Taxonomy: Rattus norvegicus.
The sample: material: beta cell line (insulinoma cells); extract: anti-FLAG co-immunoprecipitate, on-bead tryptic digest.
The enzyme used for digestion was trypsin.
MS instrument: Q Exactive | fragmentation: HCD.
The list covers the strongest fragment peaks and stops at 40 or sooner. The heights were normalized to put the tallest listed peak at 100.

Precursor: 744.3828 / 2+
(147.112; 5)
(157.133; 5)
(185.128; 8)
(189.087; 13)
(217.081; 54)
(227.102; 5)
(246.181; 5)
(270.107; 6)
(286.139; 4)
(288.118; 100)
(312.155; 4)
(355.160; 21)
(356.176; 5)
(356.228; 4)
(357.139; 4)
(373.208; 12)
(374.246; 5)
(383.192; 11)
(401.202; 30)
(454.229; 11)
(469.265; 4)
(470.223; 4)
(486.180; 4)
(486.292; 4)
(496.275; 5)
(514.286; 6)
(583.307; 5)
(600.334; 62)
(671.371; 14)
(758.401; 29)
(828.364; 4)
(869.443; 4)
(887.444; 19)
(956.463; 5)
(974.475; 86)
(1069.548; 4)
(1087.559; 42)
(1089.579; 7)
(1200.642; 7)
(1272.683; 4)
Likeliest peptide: SEALLSESAPEQVK (confident)
Chemical formula: C63H106N16O25
Error: -0.3 ppm
Share of listed intensity explained: 92%
Protein: Senataxin (Setx, A0A8I5ZYQ6)
Neutral mass: 1486.751 Da
Residues whose order the peaks leave open: S1-E2, P10-Q12
Interpreted peaks: {"y1": 147.112, "internal AL-CO": 157.133, "internal AL": 185.128, "a2": 189.087, "b2": 217.081, "internal PE": 227.102, "y2": 246.181, "b3-H2O": 270.107, "b3": 288.118, "internal PEQ": 355.160, "y3-H2O": 356.228, "a4": 373.208, "b4-H2O": 383.192, "b4": 401.202, "internal PEQV": 454.229, "a5": 486.292, "b5-H2O": 496.275, "b5": 514.286, "b6-H2O": 583.307, "y5": 600.334, "y6": 671.371, "y7": 758.401, "y8": 887.444, "y9-H2O": 956.463, "y9": 974.475, "y10-H2O": 1069.548, "y10": 1087.559, "y11": 1200.642}